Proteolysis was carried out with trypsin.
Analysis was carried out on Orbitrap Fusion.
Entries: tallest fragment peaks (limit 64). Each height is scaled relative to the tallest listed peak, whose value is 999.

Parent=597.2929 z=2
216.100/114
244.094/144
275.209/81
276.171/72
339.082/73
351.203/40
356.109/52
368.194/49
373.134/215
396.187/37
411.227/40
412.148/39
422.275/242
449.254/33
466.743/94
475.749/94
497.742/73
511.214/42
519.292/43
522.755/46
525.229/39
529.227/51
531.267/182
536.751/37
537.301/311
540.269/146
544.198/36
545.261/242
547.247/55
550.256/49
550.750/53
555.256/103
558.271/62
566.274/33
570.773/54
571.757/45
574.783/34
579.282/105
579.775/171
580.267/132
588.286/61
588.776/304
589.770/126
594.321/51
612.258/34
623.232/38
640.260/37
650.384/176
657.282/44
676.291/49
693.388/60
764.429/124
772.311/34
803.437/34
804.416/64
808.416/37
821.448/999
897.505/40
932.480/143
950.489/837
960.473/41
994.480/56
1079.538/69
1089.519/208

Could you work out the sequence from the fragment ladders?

The neutral mass calculated from the precursor m/z 597.2929 and charge 2+ is 1192.571 Da.

y ions: C-terminus first, starting mass water plus a proton (19.018):
y2 275.209: +256.191 = possibly K + K
y3 422.275: +147.066 = F
y4 537.301: +115.026 = D
y5 650.384: +113.083 = L/I
y6 764.429: +114.045 = N
y7 821.448: +57.019 = G
y8 950.489: +129.041 = E
y9 1079.538: +129.049 = E
The last y ion falls 114.04 short of MH+, which corresponds to N

We read the b series from the N-terminus, starting from a proton (1.007):
b2 244.094: +243.087 = a gap that may be D + Q, or E + N, or G + W (this step gives no order)
b3 373.134: +129.040 = E
b5 544.198: +171.064 = a gap that may be G + N (this step gives no order)
b6 657.282: +113.084 = L/I
b7 772.311: +115.029 = D
From the last b ion up to MH+ less water: 403.26 = a gap (residues unknown)

Partial sequence: NEEGNLDF<gap 256.191>. Each L may be isoleucine.

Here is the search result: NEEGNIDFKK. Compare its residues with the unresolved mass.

The gap of 256.191 is KK, calculated 256.190.
Whole peptide: calculated 1192.572 Da, measured 1192.571.

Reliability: firm
Labelled peaks:
y2: 275.209
y3: 422.275
y4: 537.301
y5: 650.384
y6: 764.429
y7: 821.448
y7++: 411.227
y8: 950.489
y8++: 475.749
y9: 1079.538
y9++: 540.269
b2: 244.094
b3: 373.134
b5: 544.198
b6: 657.282
b7: 772.311
y4-H2O: 519.292
y7-H2O: 803.437
y7-NH3: 804.416
y8-H2O: 932.480
y8-H2O++: 466.743
y9-H2O++: 531.267
b3-NH3: 356.109
b4-H2O: 412.148
b6-NH3: 640.260
a2: 216.100
precursor-H2O++: 588.286
precursor-NH3++: 588.776
int. FK: 276.171